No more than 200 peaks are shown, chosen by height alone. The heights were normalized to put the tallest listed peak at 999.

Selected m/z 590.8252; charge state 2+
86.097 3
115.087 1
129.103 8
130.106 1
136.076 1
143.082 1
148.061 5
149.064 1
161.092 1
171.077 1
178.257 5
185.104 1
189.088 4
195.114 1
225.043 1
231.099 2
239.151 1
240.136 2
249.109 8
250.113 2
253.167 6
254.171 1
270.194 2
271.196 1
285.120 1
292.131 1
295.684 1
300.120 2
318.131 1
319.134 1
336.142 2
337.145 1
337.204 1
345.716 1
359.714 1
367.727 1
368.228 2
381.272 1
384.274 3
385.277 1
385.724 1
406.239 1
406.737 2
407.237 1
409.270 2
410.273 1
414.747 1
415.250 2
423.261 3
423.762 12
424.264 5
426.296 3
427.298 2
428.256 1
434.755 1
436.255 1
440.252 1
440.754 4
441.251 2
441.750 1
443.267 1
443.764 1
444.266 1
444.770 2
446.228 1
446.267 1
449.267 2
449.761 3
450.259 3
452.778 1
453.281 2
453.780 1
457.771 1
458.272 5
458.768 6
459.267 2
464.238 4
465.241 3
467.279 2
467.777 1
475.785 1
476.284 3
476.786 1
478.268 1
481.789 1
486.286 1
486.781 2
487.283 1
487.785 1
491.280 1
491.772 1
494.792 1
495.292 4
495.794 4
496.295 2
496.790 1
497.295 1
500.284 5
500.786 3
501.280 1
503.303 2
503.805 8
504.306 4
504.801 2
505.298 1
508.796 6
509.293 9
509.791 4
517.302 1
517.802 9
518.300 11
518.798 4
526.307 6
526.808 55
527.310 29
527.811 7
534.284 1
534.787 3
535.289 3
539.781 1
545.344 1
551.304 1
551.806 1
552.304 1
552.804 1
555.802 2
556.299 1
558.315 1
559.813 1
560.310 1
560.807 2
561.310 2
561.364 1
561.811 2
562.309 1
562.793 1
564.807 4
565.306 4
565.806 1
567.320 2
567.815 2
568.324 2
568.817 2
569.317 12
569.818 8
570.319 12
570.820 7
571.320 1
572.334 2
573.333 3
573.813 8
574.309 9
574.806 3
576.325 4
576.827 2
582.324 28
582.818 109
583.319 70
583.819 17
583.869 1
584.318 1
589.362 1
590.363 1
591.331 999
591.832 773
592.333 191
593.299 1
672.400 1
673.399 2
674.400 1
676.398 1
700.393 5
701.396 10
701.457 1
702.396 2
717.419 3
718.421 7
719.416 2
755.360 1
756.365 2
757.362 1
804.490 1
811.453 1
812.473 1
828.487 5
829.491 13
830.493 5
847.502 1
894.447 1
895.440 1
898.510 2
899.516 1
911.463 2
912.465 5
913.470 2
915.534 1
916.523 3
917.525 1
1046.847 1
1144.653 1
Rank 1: IRRYQKSTE
Chance of being right: 90%
Lower-ranked matches: -
Modified residues: none | Formula: C50H85N17O16 | Calculated mass: 1179.6360 Da | Mass error: -0.1 ppm | Bonds covered: 7 of 8 | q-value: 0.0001 | Residues the ladder does not order: Y4-Q5
Assignments: 86.097 Imm-L/I, 136.076 Imm-Y, 148.061 y1, 149.064 y1+i, 231.099 y2-18, 249.109 y2, 250.113 y2+i, 253.167 b2-17, 254.171 b2-17+i, 270.194 b2, 318.131 y3-18, 336.142 y3, 337.145 y3+i, 409.270 b3-17, 410.273 b3-17+i, 414.747 b6-17^2, 423.261 b6^2, 426.296 b3, 446.228 y4-18, 457.771 b7-18^2, 464.238 y4, 517.302 b8^2, 534.284 y8^2, 572.334 b4-17, 700.393 b5-17, 717.419 b5, 755.360 y6, 828.487 b6-17, 911.463 y7

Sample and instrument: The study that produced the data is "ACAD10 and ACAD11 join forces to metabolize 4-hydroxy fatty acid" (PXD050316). The sample is from Homo sapiens. Experimental condition: material: cell lysate affinity pull-down; extract: anti-HA pull-down. enzyme=Glu-C. Fragment spectra were generated by HCD and measured on Orbitrap Fusion Lumos.